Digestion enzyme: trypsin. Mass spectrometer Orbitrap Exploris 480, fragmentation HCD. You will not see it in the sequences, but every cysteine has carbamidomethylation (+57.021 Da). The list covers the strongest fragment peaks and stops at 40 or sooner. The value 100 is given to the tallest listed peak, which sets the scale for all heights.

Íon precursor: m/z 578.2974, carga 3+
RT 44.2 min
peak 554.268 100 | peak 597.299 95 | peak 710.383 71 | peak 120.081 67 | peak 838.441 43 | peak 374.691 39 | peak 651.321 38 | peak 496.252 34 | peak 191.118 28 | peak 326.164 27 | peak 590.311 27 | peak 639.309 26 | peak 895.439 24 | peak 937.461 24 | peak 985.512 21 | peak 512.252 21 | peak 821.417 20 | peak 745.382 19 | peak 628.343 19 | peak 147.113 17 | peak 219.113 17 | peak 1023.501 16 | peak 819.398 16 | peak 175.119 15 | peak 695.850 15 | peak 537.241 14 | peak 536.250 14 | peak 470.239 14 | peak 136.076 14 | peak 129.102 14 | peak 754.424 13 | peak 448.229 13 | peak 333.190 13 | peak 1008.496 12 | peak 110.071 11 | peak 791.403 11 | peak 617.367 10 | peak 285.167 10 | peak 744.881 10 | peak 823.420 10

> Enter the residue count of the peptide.
15 residues.

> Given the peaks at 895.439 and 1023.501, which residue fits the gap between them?
The peaks are 128.062 apart, matching glutamine (Q) with residue mass 128.059.

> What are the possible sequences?
QRPGDPPFQITYTGR
Confidence in the match: 0.99

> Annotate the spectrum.
Imm-F 120.081; Imm-Y 136.076; y(1) 175.119; b(2) 285.167; b(6)++ 326.164; y(3) 333.190; b(7)++ 374.691; b(8)++ 448.229; int. PPFQ 470.239; y(4) 496.252; b(9)++ 512.252; b(5)-NH3 537.241; b(5) 554.268; y(10)++ 590.311; y(5) 597.299; y(11)-NH3++ 639.309; b(6) 651.321; y(6) 710.383; y(7)-NH3 821.417; y(7) 838.441; b(8) 895.439; y(8) 985.512; b(9) 1023.501